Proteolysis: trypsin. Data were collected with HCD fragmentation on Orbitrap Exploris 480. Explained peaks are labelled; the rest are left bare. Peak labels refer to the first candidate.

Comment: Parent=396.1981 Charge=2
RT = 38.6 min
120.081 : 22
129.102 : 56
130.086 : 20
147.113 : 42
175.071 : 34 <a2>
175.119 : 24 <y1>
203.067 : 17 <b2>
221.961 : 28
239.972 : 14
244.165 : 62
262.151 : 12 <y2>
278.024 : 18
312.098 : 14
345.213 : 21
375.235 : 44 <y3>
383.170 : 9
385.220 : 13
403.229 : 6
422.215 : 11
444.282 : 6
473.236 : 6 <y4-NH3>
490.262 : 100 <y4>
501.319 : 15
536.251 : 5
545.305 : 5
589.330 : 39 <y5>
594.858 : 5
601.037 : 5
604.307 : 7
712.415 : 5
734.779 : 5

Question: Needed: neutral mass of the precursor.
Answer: 790.382 Da, obtained as 2 × (m/z − 1.00728).

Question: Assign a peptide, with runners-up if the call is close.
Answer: DSVDLSR (99%)

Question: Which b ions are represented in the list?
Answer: b2.

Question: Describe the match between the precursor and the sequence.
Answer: The expected m/z is 396.1983, making the error -0.6 ppm.